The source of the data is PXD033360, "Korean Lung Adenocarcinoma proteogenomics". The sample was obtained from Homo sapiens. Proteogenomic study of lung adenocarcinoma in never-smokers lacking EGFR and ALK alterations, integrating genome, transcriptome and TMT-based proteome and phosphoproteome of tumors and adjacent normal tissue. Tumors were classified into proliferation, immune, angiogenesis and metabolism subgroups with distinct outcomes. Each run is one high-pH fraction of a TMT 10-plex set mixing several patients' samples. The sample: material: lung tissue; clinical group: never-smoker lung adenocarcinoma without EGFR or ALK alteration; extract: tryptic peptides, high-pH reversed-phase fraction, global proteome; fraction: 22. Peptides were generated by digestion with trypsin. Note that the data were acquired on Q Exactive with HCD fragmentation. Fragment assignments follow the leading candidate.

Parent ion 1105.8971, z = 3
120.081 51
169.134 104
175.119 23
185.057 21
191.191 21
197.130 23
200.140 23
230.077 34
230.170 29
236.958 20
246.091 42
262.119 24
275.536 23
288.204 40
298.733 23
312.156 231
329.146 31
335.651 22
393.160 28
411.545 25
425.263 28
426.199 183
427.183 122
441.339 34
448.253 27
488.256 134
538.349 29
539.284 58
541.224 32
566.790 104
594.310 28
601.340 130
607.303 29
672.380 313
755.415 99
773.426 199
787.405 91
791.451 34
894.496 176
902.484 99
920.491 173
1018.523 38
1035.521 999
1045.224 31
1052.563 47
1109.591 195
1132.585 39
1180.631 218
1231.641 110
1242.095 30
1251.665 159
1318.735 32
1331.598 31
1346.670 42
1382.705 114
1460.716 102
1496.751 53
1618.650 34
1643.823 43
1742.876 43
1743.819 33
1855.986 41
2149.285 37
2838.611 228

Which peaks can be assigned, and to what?
120.081 (imm(F)); 169.134 (PV-CO internal); 175.119 (y1); 197.130 (PV internal); 230.077 (DN internal); 230.170 (cleaved tag); 246.091 (NM internal); 262.119 (FN internal); 288.204 (y2); 312.156 (DPV internal); 329.146 (VDN internal); 393.160 (FNM internal); 425.263 (y3); 426.199 (PVDN internal); 427.183 (DPVD internal); 488.256 (b2); 538.349 (y4); 539.284 (PVDNI internal); 601.340 (b3); 607.303 (PMQLH internal); 672.380 (b4); 755.415 (b5-H2O); 773.426 (b5); 894.496 (y7); 902.484 (b6-H2O); 920.491 (b6); 1035.521 (b7); 1052.563 (y9); 1109.591 (y10); 1132.585 (b8); 1180.631 (y11); 1231.641 (b9); 1251.665 (y12); 1346.670 (b10); 1382.705 (y13); 1460.716 (b11); 1496.751 (y14); 1643.823 (y15); 1742.876 (y16); 1855.986 (y17)

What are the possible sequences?
1) (+229.16)-EELATFDPVDNIVFNMAAGSAPMQLHLR	very strong

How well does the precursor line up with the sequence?
Theoretical m/z = 1105.8950, thus error = +1.9 ppm.

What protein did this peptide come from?
Apolipoprotein M (APOM, O95445), residues 58 to 85.